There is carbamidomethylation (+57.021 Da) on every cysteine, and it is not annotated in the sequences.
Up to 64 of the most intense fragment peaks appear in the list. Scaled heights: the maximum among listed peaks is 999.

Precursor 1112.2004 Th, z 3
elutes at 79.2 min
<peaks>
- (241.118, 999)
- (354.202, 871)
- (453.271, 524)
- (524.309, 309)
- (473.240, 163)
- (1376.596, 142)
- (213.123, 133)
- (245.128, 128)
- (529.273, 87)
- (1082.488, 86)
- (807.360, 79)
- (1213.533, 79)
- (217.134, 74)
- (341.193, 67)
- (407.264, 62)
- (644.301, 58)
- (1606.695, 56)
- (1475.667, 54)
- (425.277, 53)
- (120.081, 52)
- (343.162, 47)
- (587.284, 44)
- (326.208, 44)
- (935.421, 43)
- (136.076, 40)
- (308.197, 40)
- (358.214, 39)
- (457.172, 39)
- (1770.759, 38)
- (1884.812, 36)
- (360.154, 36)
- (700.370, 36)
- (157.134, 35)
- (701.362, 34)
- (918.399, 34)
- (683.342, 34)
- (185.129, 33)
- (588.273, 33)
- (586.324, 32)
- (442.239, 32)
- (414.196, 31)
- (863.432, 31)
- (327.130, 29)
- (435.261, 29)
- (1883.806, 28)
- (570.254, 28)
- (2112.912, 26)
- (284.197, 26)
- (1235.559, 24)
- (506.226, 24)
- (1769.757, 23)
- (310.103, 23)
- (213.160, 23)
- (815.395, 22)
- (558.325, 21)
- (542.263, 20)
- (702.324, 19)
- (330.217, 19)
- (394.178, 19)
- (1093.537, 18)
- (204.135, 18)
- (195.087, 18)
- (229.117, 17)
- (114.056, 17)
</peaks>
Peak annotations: 204.135 = y2 +GK, 341.193 = y3 +H, 442.239 = y4 +T, 529.273 = y5 +S, 644.301 = y6 +D, 807.360 = y7 +Y, 935.421 = y8 +Q, 1082.488 = y9 +F, 1213.533 = y10 +M, 1376.596 = y11 +Y, 1475.667 = y12 +V, 1606.695 = y13 +M, 1769.757 = y14 +Y, 1883.806 = y15 +N, 241.118 = b2 +(+26)-VD, 354.202 = b3 +I, 453.271 = b4 +V, 524.309 = b5 +A, 918.399 = y8-NH3, 435.261 = b4-H2O, 213.123 = a2, 326.208 = a3, 425.277 = a4, 157.134 = int AI-CO, 185.129 = int AI, 195.087 = int HG, 213.160 = int IV, 217.134 = int PF-CO, 229.117 = int DI, 245.128 = int PF, 284.197 = int IVA, 327.130 = int NDP, 343.162 = int IND, 358.214 = int PFI, 360.154 = int DPF, 394.178 = int YMV, 414.196 = int AIND, 473.240 = int DPFI, 506.226 = int DLNY, 586.324 = int PFIDL, 700.370 = int PFIDLN, 120.081 = imm F, 136.076 = imm Y, 1770.759 = y14+i, 1884.812 = y15+i
Best candidate: (+26)-VDIVAINDPFIDLNYMVYMFQYDSTHGK, good, 90%
Modifications: an acetaldehyde adduct on the N-terminus | Mass error: +2.0 ppm | Matched intensity: 90% | Bonds covered: 18 of 27 | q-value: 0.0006 | Protein match: Glyceraldehyde-3-phosphate dehydrogenase (GAPDH, P04406) | Protein positions: 28-55 | Observed mass: 3333.579 Da

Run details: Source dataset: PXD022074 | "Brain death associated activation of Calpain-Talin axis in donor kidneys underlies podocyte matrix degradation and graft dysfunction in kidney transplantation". The biological material was derived from Homo sapiens. Conditions of this sample: run type: fraction series; material: kidney cortex biopsy, pooled; fraction: gel slice 16. Digestion: trypsin. The instrument in this experiment was Q Exactive HF.